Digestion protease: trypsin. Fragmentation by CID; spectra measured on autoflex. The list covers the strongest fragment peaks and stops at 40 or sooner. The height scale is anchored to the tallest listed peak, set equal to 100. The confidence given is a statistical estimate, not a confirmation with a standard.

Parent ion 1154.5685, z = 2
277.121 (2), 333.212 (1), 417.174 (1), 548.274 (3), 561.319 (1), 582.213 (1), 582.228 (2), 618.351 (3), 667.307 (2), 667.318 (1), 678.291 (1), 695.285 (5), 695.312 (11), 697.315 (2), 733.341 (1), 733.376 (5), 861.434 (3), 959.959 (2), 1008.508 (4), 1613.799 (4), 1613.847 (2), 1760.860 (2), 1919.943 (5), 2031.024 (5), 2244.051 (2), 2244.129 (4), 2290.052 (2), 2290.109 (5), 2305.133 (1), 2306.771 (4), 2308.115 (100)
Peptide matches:
* FEISAM[+15.9949]PTFLFFQN[+0.9840]GEVVSK | 0.98
Precursor mass error: +4.0 ppm; Matched intensity: 76%; Bonds covered: 10 of 19; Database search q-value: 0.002; Observed mass: 2307.122 Da; Stretches of unproven order: F1-E2, S4-A5, P7-F11, E16-V17, V18-K20
Peak labels: 333.212 y(3) +VSK | 561.319 y(5) +EV | 618.351 y(6) +G | 733.376 y(7) +N[+0.9840] | 861.434 y(8) +Q | 1008.508 y(9) +F | 1613.799 y(14) | 1760.860 y(15) +M[+15.9949] | 959.959 y(17) 2+ +SA | 277.121 b(2) +FE | 548.274 b(5) +ISA | 695.312 b(6) +M[+15.9949] | 667.318 a(6) | 2308.115 precursor